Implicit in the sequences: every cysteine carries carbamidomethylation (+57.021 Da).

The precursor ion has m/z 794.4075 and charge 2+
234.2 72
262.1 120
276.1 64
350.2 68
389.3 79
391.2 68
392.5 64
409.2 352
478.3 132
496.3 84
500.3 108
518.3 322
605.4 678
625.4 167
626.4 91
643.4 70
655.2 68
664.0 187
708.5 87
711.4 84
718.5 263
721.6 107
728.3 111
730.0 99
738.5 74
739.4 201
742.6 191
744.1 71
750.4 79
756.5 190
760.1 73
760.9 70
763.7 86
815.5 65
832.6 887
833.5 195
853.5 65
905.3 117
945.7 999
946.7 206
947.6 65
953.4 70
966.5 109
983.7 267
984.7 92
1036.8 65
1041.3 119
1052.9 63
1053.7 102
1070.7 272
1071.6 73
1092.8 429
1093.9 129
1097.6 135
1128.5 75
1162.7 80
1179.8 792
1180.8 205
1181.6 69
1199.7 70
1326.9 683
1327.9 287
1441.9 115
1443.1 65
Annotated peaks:
mz,ion
234.2,a2
262.1,b2
276.1,y2
389.3,y3
391.2,b3-H2O
392.5,b3-NH3
409.2,b3
478.3,b4-H2O
496.3,b4
500.3,y4-H2O
518.3,y4
605.4,y5
625.4,b5-H2O
643.4,b5
655.2,y11-H2O++
664.0,y11++
718.5,y6
738.5,b6-H2O
739.4,b6-NH3
756.5,b6
815.5,y7-NH3
832.6,y7
833.5,y7 isotope
853.5,b7-NH3
945.7,y8
946.7,y8 isotope
966.5,b8-NH3
983.7,b8
984.7,b8 isotope
1053.7,b9-NH3
1070.7,b9
1071.6,b9 isotope
1092.8,y9
1093.9,y9 isotope
1162.7,y10-NH3
1179.8,y10
1180.8,y10 isotope
1199.7,b10
1326.9,y11
1327.9,y11 isotope
1441.9,b12
1443.1,b12 isotope
Best hit: NFFSFLNISEIEK (prob. 0.99)
Monoisotopic mass: 1586.7981 Da | Precursor error: +1.5 ppm | Explained intensity: 83%

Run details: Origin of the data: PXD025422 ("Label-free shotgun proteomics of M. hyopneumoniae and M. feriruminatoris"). Species in the dataset: Mesomycoplasma hyopneumoniae 232 and Mycoplasma feriruminatoris. Experimental condition: strain: 232; material: cells; medium: Hayflick medium without glucose with 0.5% sodium pyruvate; time: 48 h growth. Protease: trypsin. Mass spectrometer LTQ Orbitrap Velos, fragmentation CID. Low-resolution MS/MS; allow 0.5 m/z on fragment masses.